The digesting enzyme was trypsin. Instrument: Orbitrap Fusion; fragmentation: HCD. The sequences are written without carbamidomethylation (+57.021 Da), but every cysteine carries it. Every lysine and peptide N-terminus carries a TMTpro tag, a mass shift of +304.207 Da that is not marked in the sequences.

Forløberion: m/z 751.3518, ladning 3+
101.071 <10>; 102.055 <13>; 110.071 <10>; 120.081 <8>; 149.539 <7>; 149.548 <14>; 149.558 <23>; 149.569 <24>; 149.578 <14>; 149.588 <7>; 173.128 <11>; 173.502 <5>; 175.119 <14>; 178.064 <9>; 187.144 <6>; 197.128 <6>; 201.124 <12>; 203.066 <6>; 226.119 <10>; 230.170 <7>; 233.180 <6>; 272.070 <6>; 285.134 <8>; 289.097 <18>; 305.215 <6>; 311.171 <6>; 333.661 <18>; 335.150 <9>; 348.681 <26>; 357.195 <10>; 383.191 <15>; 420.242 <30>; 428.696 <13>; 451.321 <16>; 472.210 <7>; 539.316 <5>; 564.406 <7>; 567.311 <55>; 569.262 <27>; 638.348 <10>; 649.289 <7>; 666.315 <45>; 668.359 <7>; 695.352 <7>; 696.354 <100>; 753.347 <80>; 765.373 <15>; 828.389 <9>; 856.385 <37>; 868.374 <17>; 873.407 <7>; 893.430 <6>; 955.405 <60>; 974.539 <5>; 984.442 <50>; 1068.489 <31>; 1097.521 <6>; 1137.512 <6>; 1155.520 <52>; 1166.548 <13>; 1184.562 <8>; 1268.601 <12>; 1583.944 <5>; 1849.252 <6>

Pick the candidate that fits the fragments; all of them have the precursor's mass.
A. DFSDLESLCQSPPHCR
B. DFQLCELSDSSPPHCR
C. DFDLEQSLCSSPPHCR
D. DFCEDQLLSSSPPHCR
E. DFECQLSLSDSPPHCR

Answer: E
Ion types: b and y; matched: 10 for A, 13 for B, 10 for C, 11 for D and 20 for E.

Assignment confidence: very high
Assignments:
101.07 imm Q
102.06 imm E
110.07 imm H
120.08 imm F
173.13 internal LS-CO
175.12 y1
201.12 internal LS
203.07 internal SD
285.13 y4++
289.10 internal CQ
305.22 intact tag
333.66 y5++
335.15 y2
420.24 b1
472.21 y3
539.32 a2
567.31 b2
569.26 y4
649.29 y5-NH3
666.32 y5
668.36 a3
696.35 b3
753.35 y6
828.39 a4
856.39 b4
868.37 y7
955.41 y8
984.44 b5
1068.49 y9
1097.52 b6
1137.51 y10-H2O
1155.52 y10
1166.55 b7-H2O
1184.56 b7
1268.60 y11